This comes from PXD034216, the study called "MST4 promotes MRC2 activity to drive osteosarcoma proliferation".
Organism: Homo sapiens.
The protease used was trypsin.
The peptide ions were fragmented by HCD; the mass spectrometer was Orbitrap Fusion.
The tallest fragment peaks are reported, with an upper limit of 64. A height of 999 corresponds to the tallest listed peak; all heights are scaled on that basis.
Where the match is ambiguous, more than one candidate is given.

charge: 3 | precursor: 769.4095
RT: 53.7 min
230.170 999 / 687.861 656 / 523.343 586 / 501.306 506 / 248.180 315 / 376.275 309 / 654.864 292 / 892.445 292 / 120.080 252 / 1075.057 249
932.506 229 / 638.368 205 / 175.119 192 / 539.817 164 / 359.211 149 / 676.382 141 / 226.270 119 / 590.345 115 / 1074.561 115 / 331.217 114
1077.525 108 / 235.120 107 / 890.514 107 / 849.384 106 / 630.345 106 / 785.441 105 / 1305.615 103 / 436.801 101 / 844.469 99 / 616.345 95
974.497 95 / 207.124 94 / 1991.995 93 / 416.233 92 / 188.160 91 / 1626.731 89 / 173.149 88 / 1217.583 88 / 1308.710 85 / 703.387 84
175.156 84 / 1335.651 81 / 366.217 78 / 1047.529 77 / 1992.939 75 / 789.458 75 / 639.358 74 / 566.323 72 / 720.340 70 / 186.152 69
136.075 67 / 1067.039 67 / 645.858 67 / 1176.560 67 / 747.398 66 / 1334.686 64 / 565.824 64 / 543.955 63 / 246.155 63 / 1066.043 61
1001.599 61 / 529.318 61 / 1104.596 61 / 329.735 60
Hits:
* (+229.16)-EGLK(+229.16)DEEDFFDFK(+229.16) (confidence 99%)
Elemental formula: C98[13C]12H163N18[15N]3O32
Monoisotopic mass: 2305.2087 Da
Mass error: -0.9 ppm
Bonds covered: 11 of 12
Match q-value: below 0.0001
Source protein: PHD finger protein 20-like protein 1 (PHF20L1, A8MW92)
Protein positions: 76-88
Order not fixed by the main ion series: K4-D5
Fragment annotation:
mz,ion
376.275,y_1+
523.343,y_2+
638.368,y_3+
785.441,y_4+
932.506,y_5+
1047.529,y_6+
1176.560,y_7+
1305.615,y_8+
974.497,y_12++
359.211,b_1+
416.233,b_2+
529.318,b_3+
1001.599,b_5+
501.306,b_5++
565.824,b_6++
630.345,b_7++
687.861,b_8++
892.445,b_11++
331.217,a_1+
120.080,imm. F
230.170,cleaved tag
566.323,b_6++ isotope